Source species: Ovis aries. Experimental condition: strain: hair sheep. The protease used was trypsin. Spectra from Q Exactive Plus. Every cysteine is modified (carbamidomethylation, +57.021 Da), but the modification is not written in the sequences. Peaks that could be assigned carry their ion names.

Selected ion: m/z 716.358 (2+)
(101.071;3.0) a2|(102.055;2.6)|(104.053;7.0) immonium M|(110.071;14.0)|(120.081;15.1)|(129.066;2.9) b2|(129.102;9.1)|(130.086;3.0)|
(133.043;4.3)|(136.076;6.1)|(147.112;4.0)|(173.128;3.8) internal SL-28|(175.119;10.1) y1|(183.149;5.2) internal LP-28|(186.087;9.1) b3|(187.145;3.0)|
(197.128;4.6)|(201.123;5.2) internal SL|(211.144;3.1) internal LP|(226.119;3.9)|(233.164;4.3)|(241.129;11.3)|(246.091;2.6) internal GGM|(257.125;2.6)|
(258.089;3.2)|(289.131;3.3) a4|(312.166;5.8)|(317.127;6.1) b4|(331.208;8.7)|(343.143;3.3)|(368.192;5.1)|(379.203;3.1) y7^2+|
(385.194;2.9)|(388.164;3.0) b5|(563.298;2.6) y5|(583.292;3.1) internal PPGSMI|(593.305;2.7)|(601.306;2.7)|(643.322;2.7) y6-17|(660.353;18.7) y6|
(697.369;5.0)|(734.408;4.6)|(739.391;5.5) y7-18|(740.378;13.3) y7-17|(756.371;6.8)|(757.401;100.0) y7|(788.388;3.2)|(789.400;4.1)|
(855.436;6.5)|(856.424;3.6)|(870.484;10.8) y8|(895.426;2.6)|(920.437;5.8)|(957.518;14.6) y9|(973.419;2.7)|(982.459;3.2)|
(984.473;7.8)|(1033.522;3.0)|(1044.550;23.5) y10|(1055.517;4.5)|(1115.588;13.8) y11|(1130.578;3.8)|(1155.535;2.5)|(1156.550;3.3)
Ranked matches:
- AGGMASSLPPGSMIR (firm)
Modified residues: none | Molecular formula: C59H102N18O19S2 | Calculated mass: 1430.7010 Da | Share of listed intensity explained: 59% | Bond coverage: 10 of 14 | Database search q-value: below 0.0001 | Taxon: Ovis aries | Order taken from the database: A1-G2, G11-I14
Probable co-eluting peptide: ITSPLMEPSSIEK (2+), giving y1 147.112, y7 789.400, y8 920.437, y9 1033.522, y10 1130.578